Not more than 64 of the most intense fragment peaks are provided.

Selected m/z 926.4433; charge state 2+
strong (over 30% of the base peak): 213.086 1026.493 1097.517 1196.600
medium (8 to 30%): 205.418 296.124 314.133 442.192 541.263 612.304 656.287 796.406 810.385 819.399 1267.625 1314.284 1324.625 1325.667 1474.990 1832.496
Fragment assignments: 796.41 (y7), 1026.49 (y9 +TE), 1097.52 (y10 +A), 1196.60 (y11 +V), 1267.63 (y12 +A), 819.40 (y16²⁺), 656.29 (b7), 810.39 (y16-H2O²⁺), 213.09 (int DP), 296.12 (int PDT-H2O), 314.13 (int PDT), 442.19 (int PDTGA), 541.26 (int PDTGAV)
Top candidate: VDPDTGAVATEAC(+57.02)ASFLK
Confidence: 90%
Theoretical neutral mass: 1850.8720 Da; Mass error: +0.0 ppm; Explained intensity: 79%; Cleavages seen: 6 of 17; Source protein: Uncharacterized protein (TGGT1_206480, A0A125YZ96); Residues: 183-200; Protein's organism: Toxoplasma gondii

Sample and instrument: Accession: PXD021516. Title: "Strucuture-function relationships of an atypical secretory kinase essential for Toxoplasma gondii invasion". Sample organism: Toxoplasma gondii GT1. RON4 immunoprecipitate run into SDS-PAGE gel, in-gel trypsin digestion, nanoLC (Easy nLC 1000, C18) on Q Exactive Plus Orbitrap. The digesting enzyme was trypsin. Instrument used: Q Exactive Plus.